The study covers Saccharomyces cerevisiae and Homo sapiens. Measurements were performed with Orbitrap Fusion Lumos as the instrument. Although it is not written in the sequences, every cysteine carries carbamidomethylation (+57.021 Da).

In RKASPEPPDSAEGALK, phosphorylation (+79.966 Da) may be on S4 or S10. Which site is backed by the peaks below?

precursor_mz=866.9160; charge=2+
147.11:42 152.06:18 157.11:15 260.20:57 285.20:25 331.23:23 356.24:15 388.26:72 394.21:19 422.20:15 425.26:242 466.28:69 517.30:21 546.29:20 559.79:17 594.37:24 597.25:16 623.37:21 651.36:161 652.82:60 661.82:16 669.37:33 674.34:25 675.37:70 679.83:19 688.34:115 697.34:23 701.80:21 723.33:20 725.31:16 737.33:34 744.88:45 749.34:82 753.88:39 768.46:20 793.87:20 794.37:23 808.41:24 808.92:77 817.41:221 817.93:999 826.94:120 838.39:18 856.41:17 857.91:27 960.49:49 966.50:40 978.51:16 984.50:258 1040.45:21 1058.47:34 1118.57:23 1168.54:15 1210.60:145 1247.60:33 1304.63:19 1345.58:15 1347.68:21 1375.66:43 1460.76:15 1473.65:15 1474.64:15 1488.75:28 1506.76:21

The peptide is RKAS(+79.97)PEPPDSAEGALK, with the modification on S4. ion(s): b6+ at 749.34, y10+ at 984.50 and y12+ at 1210.60 | fits: S4 | does not fit: S10.

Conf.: 99%
Peaks accounted for: y1+ 147.11; y2+ 260.20; y3+ 331.23; y4+ 388.26; y5+ 517.30; y7+ 675.37; y10+ 984.50; y12+ 1210.60; b2+ 285.20; b3+ 356.24; b6+ 749.34; b9+ 1058.47; b12+ 1345.58; b13++ 701.80; b14+ 1473.65; b14++ 737.33; b15++ 793.87; y10-H2O+ 966.50; b4-H3PO4+ 425.26; b6-H3PO4+ 651.36; b9-H3PO4+ 960.49; b9-H2O+ 1040.45; b11-H3PO4+ 1118.57; b11-H3PO4++ 559.79; b12-H3PO4+ 1247.60; b13-H3PO4+ 1304.63; b13-H3PO4++ 652.82; b14-H3PO4+ 1375.66; b14-H3PO4++ 688.34; b15-H3PO4+ 1488.75; b15-H3PO4++ 744.88; prec-H3PO4++ 817.93; prec-H2O++ 857.91; internal-PPDSAE 597.25; b15++ isotope 794.37; b14+ isotope 1474.64